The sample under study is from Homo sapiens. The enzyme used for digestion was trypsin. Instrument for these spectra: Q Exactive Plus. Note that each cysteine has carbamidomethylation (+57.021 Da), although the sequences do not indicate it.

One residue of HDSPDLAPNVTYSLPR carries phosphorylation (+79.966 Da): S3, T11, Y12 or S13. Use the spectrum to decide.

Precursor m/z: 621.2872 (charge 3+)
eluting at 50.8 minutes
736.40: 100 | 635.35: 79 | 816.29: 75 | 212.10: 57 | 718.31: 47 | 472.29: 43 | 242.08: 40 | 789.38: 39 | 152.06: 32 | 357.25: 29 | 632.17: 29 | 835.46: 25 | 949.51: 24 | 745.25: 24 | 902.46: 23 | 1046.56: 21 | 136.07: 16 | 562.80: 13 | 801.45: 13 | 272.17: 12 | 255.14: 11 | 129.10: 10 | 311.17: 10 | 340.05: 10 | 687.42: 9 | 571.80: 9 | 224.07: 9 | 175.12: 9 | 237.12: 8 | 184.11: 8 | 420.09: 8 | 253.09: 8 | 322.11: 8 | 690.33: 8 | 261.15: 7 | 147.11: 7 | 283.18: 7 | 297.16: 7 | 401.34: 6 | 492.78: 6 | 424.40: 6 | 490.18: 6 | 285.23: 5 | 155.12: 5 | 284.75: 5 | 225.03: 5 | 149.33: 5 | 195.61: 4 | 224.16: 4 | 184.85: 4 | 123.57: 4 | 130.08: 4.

With the modification on S3 there is a fit to b(5) at 632.17, y(6) at 736.40 and b(7) at 816.29; with it on T11 there is not. ion(s): y(5) at 635.35, y(6) at 736.40 and b(7) at 816.29 | fits: S3 | does not fit: Y12. Take y(5) at 635.35, y(6) at 736.40 and b(7) at 816.29: this evidence fits S3 and not S13. The position is S3, as in HDS[+79.9663]PDLAPNVTYSLPR.

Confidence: firm
Peak assignments:
  175.12 y(1)
  184.11 internal-PN-28
  212.10 internal-PN
  253.09 b(2)
  255.14 y(2)-17
  272.17 y(2)
  311.17 internal-PNV
  322.11 b(3)-98
  420.09 b(3)
  472.29 y(4)
  632.17 b(5)
  635.35 y(5)
  718.31 b(7)-98
  736.40 y(6)
  745.25 b(6)
  816.29 b(7)
  835.46 y(7)
  949.51 y(8)
  1046.56 y(9)